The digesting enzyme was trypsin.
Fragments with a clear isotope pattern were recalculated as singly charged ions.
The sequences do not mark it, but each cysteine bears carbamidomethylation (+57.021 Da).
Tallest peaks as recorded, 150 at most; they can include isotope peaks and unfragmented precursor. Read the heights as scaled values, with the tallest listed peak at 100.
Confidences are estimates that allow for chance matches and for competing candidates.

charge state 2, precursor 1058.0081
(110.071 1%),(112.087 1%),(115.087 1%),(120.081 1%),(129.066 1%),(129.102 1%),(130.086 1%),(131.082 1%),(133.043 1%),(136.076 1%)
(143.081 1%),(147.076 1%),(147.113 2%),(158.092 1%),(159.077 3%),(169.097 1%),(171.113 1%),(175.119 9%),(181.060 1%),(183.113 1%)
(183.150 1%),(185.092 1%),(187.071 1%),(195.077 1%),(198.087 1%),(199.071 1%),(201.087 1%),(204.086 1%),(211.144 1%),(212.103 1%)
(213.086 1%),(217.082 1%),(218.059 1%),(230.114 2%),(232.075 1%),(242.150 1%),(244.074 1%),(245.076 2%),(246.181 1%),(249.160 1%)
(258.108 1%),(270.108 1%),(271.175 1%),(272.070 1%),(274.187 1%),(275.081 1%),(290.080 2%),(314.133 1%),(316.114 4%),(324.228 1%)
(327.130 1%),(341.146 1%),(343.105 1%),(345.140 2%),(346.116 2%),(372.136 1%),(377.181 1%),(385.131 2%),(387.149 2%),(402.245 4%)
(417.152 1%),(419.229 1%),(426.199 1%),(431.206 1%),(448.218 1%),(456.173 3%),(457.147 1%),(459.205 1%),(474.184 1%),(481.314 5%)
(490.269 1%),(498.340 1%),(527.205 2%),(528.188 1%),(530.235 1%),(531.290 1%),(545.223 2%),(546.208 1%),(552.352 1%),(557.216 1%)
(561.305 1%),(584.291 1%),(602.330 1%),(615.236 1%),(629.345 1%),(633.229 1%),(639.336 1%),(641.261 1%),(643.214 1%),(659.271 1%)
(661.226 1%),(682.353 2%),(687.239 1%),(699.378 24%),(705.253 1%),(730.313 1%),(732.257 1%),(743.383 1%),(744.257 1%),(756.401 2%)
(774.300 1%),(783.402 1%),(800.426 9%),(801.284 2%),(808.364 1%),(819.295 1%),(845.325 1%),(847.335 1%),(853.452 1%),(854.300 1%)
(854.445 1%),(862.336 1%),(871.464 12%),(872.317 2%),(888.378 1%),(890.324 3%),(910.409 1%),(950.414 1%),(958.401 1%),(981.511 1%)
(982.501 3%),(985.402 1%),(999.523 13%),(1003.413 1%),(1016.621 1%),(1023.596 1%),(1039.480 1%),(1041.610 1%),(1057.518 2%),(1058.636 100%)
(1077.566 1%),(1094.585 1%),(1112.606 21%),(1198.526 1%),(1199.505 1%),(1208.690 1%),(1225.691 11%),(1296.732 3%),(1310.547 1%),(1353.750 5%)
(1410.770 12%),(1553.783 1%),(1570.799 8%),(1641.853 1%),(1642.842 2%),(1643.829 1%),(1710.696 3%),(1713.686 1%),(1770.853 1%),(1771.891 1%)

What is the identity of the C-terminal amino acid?
R, arginine.

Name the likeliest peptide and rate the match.
#1 SAADEACGGAILQATPAEQVR: 99%

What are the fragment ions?
699.378  y(6)
1112.606  y(10)
999.523  y(9)
871.464  y(8)
1410.770  y(14)
1225.691  y(11)
175.119  y(1)
800.426  y(7)
1570.799  y(15)
1353.750  y(13)
316.114  int ADE
402.245  y(3)
1296.732  y(12)
159.077  b(2)
982.501  y(9)-NH3
890.324  b(10)
456.173  b(5)-H2O
801.284  b(9)-H2O
872.317  b(10)-H2O
345.140  b(4)
245.076  int DE
346.116  int ACGG
682.353  y(6)-NH3
527.205  b(6)-H2O
1642.842  y(16) isotope
545.223  b(6)
230.114  b(3)
387.149  int AADE
187.071  int AD
474.184  b(5)
531.290  y(4)
274.187  y(2)
1641.853  y(16)
131.082  a(2)
327.130  b(4)-H2O
981.511  y(9)-H2O
985.402  b(11)-H2O
275.081  int CGG
133.043  immonium C(cam)
819.295  b(9)
201.087  int EA
258.108  int EQ
1003.413  b(11)
426.199  int PAEQ
212.103  b(3)-H2O
158.092  y(1)-NH3
687.239  b(7)-H2O
783.402  y(7)-NH3
129.066  int GA
1553.783  y(15)-NH3
232.075  int AC
705.253  b(7)
602.330  y(5)
854.445  y(8)-NH3
853.452  y(8)-H2O
217.082  int DE-CO
218.059  int CG
169.097  int PA
1643.829  y(16) 2nd isotope
112.087  immonium R-NH3
115.087  int AA-CO
242.150  int LQ
143.081  int AA
862.336  a(10)
744.257  b(8)-H2O

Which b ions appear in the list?
b2, b3, b4, b5, b6, b7, b9, b10 and b11.

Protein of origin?
Eukaryotic translation initiation factor 3 subunit A (LOC118274470, A0A9R0DT39, Spodoptera frugiperda), residues 504 to 524 (shared; other genes: 2).

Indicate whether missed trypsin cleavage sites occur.
No missed sites.